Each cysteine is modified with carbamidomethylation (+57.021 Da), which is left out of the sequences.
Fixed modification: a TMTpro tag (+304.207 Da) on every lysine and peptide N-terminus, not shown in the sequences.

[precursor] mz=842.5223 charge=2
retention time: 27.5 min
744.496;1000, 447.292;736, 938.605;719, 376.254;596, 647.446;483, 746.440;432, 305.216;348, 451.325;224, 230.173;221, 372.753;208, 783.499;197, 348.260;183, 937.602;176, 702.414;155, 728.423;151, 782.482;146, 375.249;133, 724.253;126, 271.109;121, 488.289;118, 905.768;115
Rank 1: AAPTTPPPPVK
Estimated probability: 99%
Other possibilities: -
Modifications: only the fixed ones | Theoretical neutral mass: 1683.0216 Da | Mass error: +5.0 ppm | Intensity explained: 76% | Backbone bonds with an ion: 6 of 10 | Neutral mass: 1683.030 Da | Order taken from the database: P3-T5, P9-V10
Peak assignments: [(451.325, "y1+"), (647.446, "y3+"), (744.496, "y4+"), (938.605, "y6+"), (376.254, "b1+"), (447.292, "b2+"), (746.440, "b5+"), (728.423, "b5-H2O+"), (348.260, "a1+"), (488.289, "internal-PPPPV"), (305.216, "intact tag")]

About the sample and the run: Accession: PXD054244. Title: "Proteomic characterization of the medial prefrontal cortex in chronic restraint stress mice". Origin (species): Mus musculus. Chronic restraint stress was used to model depression in mice, and proteins of the medial prefrontal cortex were compared between stressed and control mice by TMT-labelled quantitative proteomics. Differential proteins were analysed for functional enrichment, pointing to synaptic function, autophagy and Wnt2b/beta-catenin signalling. Experimental condition: material: medial prefrontal cortex. For digestion, trypsin was used. The data come from Orbitrap Fusion Lumos.